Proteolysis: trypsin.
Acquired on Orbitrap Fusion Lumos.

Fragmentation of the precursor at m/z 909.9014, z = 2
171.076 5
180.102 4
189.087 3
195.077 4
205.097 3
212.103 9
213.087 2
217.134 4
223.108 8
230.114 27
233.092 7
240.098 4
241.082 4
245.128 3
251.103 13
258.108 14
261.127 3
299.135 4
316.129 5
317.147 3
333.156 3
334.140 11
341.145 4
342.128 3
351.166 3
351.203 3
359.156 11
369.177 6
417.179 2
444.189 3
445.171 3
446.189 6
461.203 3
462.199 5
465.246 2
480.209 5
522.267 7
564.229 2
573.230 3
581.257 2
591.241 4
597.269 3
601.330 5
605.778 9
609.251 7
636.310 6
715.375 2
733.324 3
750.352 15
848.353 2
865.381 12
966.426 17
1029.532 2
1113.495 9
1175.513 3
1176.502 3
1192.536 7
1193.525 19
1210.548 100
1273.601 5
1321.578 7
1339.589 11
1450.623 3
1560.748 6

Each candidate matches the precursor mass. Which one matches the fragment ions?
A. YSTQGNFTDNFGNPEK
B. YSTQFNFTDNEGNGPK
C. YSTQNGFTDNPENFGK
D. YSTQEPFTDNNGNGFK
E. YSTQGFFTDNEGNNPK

D, sequence YSTQEPFTDNNGNGFK. Matched ions (b and y): 3 for A, 4 for B, 5 for C, 14 for D and 4 for E.

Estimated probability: 99%
Labelled peaks: internal-ST-H2O 171.076 | internal-ST 189.087 | internal-GF 205.097 | internal-TQ-H2O 212.103 | internal-PF-CO 217.134 | a_2 223.108 | internal-TQ 230.114 | b_2-H2O 233.092 | internal-QE-H2O 240.098 | internal-PF 245.128 | b_2 251.103 | internal-QE 258.108 | internal-STQ-H2O 299.135 | internal-STQ 317.147 | b_3-H2O 334.140 | internal-TQE-H2O 341.145 | y_3 351.203 | internal-TQE 359.156 | internal-TDNN 445.171 | internal-STQE 446.189 | internal-PFTD 461.203 | b_4-H2O 462.199 | y_4 465.246 | b_4 480.209 | y_5 522.267 | a_5 581.257 | b_5-H2O 591.241 | y_11-NH3++ 597.269 | y_11++ 605.778 | b_5 609.251 | y_6 636.310 | y_7-NH3 733.324 | y_7 750.352 | y_8-NH3 848.353 | y_8 865.381 | y_9 966.426 | y_10 1113.495 | y_11-H2O 1192.536 | y_11-NH3 1193.525 | y_11 1210.548 | y_12-H2O 1321.578 | y_12 1339.589 | y_13-NH3 1450.623